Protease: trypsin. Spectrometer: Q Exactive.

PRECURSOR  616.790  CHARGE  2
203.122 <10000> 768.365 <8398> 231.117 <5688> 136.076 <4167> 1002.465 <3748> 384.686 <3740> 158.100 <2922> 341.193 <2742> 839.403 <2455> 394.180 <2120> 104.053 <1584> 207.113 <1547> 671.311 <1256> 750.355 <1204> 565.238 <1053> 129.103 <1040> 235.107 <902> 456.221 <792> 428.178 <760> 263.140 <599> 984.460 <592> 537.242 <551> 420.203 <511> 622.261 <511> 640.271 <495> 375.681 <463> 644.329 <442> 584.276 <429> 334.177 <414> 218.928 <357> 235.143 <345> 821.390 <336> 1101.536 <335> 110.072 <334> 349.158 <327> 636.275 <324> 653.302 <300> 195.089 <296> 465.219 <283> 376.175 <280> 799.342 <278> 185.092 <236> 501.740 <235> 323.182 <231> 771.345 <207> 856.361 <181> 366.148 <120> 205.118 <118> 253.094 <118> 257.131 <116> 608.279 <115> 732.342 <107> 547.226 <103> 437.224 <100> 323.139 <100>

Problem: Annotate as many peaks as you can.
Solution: 341.193 y(3) +HGK, 456.221 y(4) +D, 584.276 y(5) +Q, 671.311 y(6) +S, 768.365 y(7) +P, 384.686 y(7)^2, 839.403 y(8) +A, 420.203 y(8)^2, 1002.465 y(9) +Y, 501.740 y(9)^2, 1101.536 y(10) +V, 231.117 b(2) +MV, 394.180 b(3) +Y, 465.219 b(4) +A, 129.103 y(1)-H2O, 323.182 y(3)-H2O, 653.302 y(6)-H2O, 750.355 y(7)-H2O, 375.681 y(7)-H2O^2, 821.390 y(8)-H2O, 984.460 y(9)-H2O, 203.122 a(2), 437.224 a(4), 608.279 precursor-NH3^2, 185.092 int(PS), 195.089 int(HG), 207.113 int(YA-CO), 235.107 int(YA), 235.143 int(VY-CO), 253.094 int(DH), 263.140 int(VY), 334.177 int(VYA), 428.178 int(PSQD), 565.238 int(PSQDH), 622.261 int(PSQDHG), 104.053 M immonium, 110.072 H immonium, 136.076 Y immonium

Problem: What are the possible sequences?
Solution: MVYAPSQDHGK
Assignment confidence: firm, 99%
Alternative assignments: none

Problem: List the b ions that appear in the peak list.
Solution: b2, b3 and b4.